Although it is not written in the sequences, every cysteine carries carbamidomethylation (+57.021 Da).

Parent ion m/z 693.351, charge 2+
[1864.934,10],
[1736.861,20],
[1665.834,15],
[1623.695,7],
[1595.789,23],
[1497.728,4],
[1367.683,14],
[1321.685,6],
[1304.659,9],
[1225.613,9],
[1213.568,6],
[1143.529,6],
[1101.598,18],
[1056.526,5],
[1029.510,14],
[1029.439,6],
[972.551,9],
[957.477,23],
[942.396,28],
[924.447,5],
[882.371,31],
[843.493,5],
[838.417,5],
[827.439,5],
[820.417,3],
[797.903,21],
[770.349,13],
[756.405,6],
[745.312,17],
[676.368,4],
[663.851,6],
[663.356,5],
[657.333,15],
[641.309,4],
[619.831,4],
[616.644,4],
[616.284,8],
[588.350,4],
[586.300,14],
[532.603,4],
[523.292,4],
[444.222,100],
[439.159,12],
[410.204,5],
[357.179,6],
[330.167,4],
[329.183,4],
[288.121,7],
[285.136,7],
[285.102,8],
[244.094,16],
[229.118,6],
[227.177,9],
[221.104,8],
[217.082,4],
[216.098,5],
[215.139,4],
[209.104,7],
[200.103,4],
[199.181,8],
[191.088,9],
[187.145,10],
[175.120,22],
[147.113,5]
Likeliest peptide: LDTVNSVAPEQGR
Confidence in the match: 85%
Next best: anything else (prob. 15%)
PTMs: none
Cleavages seen: 7 of 12
Measured neutral mass: 1384.687 Da
Stretches of unproven order: L1-D2, N5-S6, P9-G12
Interpreted peaks:
175.12: y1+
229.12: b2+
330.17: b3+
586.30: y5+
657.33: y6+
756.41: y7+
957.48: y9+

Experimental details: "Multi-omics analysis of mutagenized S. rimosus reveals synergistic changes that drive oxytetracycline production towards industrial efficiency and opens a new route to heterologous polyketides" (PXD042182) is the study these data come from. Organism of origin: Streptomyces rimosus subsp. rimosus. Recorded for this sample: material: cells. Enzyme: trypsin. Instrument: Q Exactive HF. The peak lists were processed by MaxQuant, which moves fragments of known charge to their 1+ m/z.